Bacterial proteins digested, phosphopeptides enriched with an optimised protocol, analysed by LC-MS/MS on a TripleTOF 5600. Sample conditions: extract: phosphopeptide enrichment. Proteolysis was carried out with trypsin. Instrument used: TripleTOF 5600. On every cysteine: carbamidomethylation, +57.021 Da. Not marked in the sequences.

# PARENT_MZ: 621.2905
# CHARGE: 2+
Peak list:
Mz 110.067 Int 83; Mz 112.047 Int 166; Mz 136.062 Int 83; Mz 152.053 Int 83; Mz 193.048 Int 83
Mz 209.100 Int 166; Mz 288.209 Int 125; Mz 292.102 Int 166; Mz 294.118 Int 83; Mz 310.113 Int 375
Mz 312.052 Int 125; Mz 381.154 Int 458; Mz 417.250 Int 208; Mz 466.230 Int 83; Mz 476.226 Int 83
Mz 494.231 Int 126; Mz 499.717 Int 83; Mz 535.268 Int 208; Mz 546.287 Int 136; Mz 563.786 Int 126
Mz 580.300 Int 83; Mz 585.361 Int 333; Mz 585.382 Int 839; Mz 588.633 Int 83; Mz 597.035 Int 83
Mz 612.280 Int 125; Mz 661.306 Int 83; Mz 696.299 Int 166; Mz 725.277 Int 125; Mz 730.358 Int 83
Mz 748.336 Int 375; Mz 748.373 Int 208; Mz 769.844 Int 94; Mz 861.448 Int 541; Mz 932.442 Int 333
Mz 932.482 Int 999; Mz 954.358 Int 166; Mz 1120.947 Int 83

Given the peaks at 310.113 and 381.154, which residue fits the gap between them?
The observed gap, 71.041, agrees with the residue mass of alanine (A), 71.037.

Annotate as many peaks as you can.
y3 +EIR at 417.25; y4 +E at 546.29; y5 +D at 661.31; y6 +S at 748.34; y7 +L at 861.45; y8 +A at 932.48; y9++ +H at 535.27; y10++ +G at 563.79; b3 +DGH at 310.11; b4 +A at 381.15; b5 +L at 494.23; b7 +SD at 696.30; b3-H2O at 292.10; b5-H2O at 476.23; precursor-H2O++ at 612.28

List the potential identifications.
DGHALSDEEIR
Reliability: near certain, 99%

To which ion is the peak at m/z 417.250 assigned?
What appears at m/z 417.250 is y3, namely the last 3 residues (EIR), charge 1+.

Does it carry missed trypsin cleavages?
No missed sites.

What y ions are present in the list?
y3, y4, y5, y6, y7, y8, y9 and y10.